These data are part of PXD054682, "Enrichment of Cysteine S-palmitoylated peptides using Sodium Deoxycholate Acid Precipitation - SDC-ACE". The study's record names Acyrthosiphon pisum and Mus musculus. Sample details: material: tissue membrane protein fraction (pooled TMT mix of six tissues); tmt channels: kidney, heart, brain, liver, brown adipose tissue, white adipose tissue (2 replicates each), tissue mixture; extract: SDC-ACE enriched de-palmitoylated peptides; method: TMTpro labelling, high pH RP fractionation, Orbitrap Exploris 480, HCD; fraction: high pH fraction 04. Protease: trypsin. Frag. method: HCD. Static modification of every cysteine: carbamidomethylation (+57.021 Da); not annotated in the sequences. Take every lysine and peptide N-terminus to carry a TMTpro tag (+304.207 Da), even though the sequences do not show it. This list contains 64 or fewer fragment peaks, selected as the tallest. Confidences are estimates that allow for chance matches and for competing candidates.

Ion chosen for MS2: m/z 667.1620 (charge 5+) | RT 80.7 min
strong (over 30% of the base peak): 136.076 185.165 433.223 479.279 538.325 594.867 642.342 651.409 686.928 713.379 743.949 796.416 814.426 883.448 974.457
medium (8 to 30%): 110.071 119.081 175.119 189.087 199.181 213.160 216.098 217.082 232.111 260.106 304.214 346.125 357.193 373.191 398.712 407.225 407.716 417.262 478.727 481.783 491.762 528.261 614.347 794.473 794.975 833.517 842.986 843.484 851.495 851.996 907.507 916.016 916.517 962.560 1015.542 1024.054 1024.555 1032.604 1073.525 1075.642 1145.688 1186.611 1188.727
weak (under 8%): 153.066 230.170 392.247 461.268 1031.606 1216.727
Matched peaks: {"175.12": "y1 +R", "304.21": "y2 2+ +K", "833.52": "y4 +PE", "417.26": "y4 2+", "962.56": "y5 +E", "481.78": "y5 2+", "1075.64": "y6 +I", "538.33": "y6 2+", "1188.73": "y7 +I", "594.87": "y7 2+", "651.41": "y8 2+ +I", "686.93": "y9 2+ +A", "743.95": "y10 2+ +N", "794.47": "y11 2+ +T", "851.50": "y12 2+ +N", "916.02": "y13 2+ +E", "1024.05": "y15 2+ +SE", "392.25": "b1 +S", "479.28": "b2 +S", "642.34": "b3 +Y", "713.38": "b4 +A", "814.43": "b5 +T", "974.46": "b6 +C", "1073.53": "b7 +V", "1186.61": "b8 +L", "842.99": "y12-NH3 2+", "907.51": "y13-NH3 2+", "1015.54": "y15-NH3 2+", "461.27": "b2-H2O", "796.42": "b5-H2O", "614.35": "a3", "185.17": "int. VL-CO", "189.09": "int. SE-CO", "213.16": "int. VL", "216.10": "int. NT", "217.08": "int. SE", "232.11": "int. CV-CO", "260.11": "int. CV", "346.13": "int. SEE", "373.19": "int. CVL", "136.08": "imm. Y", "794.98": "y11 2+ M+1", "843.48": "y12-NH3 2+ M+1", "852.00": "y12 2+ M+1", "916.52": "y13 2+ M+1", "1024.56": "y15 2+ M+1"}
Suggested sequence: SSYATCVLVSEENTNAIIIEPEKR, 99%
Calculated monoisotopic mass: 3330.7627 Da
Precursor error: +3.3 ppm
Intensity explained: 80%
Bonds covered: 21 of 23
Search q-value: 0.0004
Order taken from the database: S10-E11, P21-E22